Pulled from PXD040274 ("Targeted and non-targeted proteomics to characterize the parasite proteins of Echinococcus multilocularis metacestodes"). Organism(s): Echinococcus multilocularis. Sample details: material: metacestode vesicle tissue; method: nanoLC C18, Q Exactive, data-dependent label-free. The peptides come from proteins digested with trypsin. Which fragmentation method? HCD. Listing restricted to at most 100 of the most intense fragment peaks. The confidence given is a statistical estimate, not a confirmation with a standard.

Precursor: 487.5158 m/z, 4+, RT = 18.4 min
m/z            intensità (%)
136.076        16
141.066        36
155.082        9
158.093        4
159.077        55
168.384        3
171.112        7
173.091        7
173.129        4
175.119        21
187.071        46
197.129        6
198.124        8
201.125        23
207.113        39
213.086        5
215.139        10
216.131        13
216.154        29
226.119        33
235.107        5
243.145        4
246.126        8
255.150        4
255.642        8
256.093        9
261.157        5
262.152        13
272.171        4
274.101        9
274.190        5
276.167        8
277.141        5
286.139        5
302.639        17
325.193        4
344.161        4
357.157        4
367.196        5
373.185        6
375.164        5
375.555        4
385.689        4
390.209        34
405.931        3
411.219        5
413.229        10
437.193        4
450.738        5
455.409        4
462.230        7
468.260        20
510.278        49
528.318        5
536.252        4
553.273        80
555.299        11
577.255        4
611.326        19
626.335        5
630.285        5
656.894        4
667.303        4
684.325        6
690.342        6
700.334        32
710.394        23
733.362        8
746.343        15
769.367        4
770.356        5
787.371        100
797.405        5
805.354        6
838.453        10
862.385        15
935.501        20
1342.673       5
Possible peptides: {"SKGPDTANKLPQVTPHTR": "99%"}
Backbone bonds with an ion: 9 of 17
Species: Echinococcus multilocularis
Neutral mass: 1946.034 Da
Order not fixed by the main ion series: S1-K2, G3-L10
Peaks accounted for:
158.093,y1-17
175.119,y1
198.124,b2-18
207.113,y3^2
216.131,b2
255.150,b3-18
255.642,y4^2
276.167,y2
411.219,y7-17^2
413.229,y3
468.260,y8^2
510.278,y4
555.299,b11^2
611.326,y5
710.394,y6
838.453,y7
935.501,y8